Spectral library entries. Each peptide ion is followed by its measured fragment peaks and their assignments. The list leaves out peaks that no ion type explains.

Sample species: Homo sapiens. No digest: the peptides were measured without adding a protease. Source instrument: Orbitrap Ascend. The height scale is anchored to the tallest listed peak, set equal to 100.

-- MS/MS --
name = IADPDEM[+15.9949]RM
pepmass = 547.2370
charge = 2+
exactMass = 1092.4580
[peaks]
980.384 | 25 y(8)
909.344 | 47 y(7)
845.348 | 9 y(7)-CH4SO
794.318 | 100 y(6)
730.318 | 25 y(6)-CH4SO
697.267 | 7 y(5)
582.238 | 5 y(4)
518.241 | 4 y(4)-CH4SO
453.195 | 3 y(3)
300.156 | 15 b(3)
213.088 | 3 int(DP)
185.129 | 8 b(2)
185.092 | 3 int(DP-CO)
157.134 | 11 a(2)
150.059 | 3 y(1)
Confidence: highly likely
Other candidates: IADPDEMRM[+15.9949] (less likely)

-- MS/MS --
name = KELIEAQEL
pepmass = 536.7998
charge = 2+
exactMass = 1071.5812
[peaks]
941.496 | 95 b(8)
923.477 | 25 b(8)-H2O
812.451 | 71 b(7)
684.394 | 16 b(6)
613.356 | 30 b(5)
484.312 | 34 b(4)
471.253 | 10 b(8)++
443.213 | 7 y(4)-NH3
371.230 | 15 b(3)
329.147 | 16 int(EAQ)
258.145 | 13 b(2)
243.134 | 100 y(2)-H2O
240.135 | 7 b(2)-H2O
132.102 | 45 y(1)
Confidence: almost certain

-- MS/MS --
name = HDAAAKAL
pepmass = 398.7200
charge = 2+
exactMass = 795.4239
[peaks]
796.430 | 66 prec
665.337 | 96 b(7)
659.372 | 13 y(7)
647.326 | 89 b(7)-H2O
641.359 | 4 y(7)-H2O
594.300 | 22 b(6)
544.345 | 6 y(6)
473.310 | 3 y(5)
466.204 | 89 b(5)
448.194 | 5 b(5)-H2O
438.211 | 15 a(5)
395.167 | 55 b(4)
377.158 | 3 b(4)-H2O
342.213 | 5 int(AAAK)
331.235 | 10 y(3)
329.146 | 10 int(DAAA)
324.131 | 26 b(3)
306.120 | 12 b(3)-H2O
297.654 | 3 b(6)++
271.176 | 3 int(AAK)
258.109 | 12 int(DAA)
253.093 | 62 b(2)
235.082 | 4 b(2)-H2O
225.099 | 3 a(2)
203.139 | 31 y(2)
200.139 | 24 int(AK)
187.072 | 6 int(DA)
159.077 | 5 int(DA-CO)
132.102 | 16 y(1)
110.071 | 100 imm H
Confidence: almost certain